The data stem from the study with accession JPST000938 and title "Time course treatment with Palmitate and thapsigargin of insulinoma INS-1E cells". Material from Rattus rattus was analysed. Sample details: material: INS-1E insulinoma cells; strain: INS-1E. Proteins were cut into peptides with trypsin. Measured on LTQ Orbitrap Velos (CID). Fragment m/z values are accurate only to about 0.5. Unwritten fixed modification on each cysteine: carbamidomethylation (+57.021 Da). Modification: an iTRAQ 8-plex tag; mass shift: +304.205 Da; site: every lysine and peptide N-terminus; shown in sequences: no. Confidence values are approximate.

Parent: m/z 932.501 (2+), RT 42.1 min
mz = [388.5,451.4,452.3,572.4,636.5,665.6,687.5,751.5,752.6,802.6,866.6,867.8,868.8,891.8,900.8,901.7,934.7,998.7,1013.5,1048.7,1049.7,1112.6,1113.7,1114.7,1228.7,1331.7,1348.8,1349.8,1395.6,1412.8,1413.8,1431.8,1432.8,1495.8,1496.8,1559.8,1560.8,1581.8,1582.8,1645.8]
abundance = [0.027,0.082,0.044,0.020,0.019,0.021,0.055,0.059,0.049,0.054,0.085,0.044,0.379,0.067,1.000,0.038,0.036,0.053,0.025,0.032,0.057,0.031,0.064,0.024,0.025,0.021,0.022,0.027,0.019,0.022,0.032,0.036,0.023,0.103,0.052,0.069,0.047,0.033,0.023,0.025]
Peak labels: 451.4 y_1, 665.6 y_3, 752.6 y_4, 998.7 y_6, 1113.7 y_7, 1228.7 y_8, 1412.8 y_10, 452.3 b_1, 636.5 b_3, 751.5 b_4, 866.6 b_5, 1013.5 b_6, 1112.6 b_7, 1413.8 b_10, 1114.7 y_7 isotope
First choice: M(+15.99)ALDDM(+15.99)VSTLK
Probability correct: 0.99
Other contenders: none
Modifications: oxidation on M1 and oxidation on M6
Chemical formula: C65[13C]14H138N18[15N]2O26S2
Calculated monoisotopic mass: 1862.9943 Da
Backbone bonds with an ion: 8 of 10
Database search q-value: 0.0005
Observed mass: 1862.987 Da
Order not shown by the fragments: A2-L3, T9-L10